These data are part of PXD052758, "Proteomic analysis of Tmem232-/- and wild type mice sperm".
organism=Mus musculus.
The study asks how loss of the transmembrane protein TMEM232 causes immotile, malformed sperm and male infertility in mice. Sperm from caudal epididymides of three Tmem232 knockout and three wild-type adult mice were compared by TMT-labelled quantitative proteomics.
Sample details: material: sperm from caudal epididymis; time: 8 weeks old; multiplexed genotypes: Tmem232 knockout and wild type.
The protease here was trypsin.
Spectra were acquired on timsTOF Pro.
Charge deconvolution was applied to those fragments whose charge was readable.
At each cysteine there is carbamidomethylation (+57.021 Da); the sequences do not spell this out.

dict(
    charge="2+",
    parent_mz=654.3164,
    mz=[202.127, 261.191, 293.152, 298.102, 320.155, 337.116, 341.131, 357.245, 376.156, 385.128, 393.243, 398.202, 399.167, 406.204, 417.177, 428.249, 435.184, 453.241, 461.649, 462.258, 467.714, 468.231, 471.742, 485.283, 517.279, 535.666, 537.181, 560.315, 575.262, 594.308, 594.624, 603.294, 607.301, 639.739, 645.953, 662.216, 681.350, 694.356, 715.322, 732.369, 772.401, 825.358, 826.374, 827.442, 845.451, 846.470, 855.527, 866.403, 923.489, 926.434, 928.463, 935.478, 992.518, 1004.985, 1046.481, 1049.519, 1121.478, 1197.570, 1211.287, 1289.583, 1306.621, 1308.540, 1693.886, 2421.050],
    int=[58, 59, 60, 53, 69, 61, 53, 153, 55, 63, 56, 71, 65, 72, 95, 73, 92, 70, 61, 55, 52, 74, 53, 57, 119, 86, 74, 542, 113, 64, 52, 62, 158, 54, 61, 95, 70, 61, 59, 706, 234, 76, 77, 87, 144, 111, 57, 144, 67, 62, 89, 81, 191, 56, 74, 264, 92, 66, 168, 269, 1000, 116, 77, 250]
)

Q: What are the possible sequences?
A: {"EEGFLSQCPIK": "99%"}

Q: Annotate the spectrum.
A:
298.10 → b3-H2O
357.25 → y3
517.28 → y4
732.37 → y6
827.44 → y7-H2O
845.45 → y7
992.52 → y8

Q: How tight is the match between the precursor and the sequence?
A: Since the calculated m/z is 654.3186, the error works out to -3.4 ppm.

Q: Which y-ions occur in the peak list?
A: y3, y4, y6, y7 and y8.